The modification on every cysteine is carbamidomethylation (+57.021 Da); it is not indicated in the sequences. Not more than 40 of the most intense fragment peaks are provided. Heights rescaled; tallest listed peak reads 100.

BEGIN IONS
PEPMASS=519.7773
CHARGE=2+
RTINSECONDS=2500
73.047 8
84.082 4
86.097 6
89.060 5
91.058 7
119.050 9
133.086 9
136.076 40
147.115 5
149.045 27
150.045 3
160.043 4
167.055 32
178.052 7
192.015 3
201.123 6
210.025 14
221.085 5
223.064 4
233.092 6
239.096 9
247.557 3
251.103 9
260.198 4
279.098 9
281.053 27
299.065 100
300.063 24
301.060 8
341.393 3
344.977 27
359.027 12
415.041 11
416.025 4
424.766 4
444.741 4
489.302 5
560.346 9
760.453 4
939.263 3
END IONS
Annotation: 147.115 y1 +K | 260.198 y2 +I | 489.302 y4 +TQ | 560.346 y5 +A | 760.453 y7 +SL | 279.098 b2 +YD | 251.103 a2 | 84.082 Imm-K-NH3 | 86.097 Imm-L/I | 136.076 Imm-Y
What it could be: {"YDSLATQIK": "99%"}
Mods: none
Chemical formula: C46H75N11O16
Monoisotopic mass: 1037.5393 Da
Precursor error: +0.7 ppm
Intensity explained: 20%
Protein: Mid-cell-anchored protein Z (mapZ, Q8DR55)
Taxon: Streptococcus pneumoniae
Precursor neutral mass: 1037.540 Da

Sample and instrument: Sampled organism(s): Streptococcus pneumoniae TIGR4. Sample details: strain: TIGR4; material: purified 70S ribosome; genotype: wild type; extract: in-gel trypsin digest, three gel slices. The enzyme used for digestion was trypsin. Spectra were acquired on Q Exactive HF.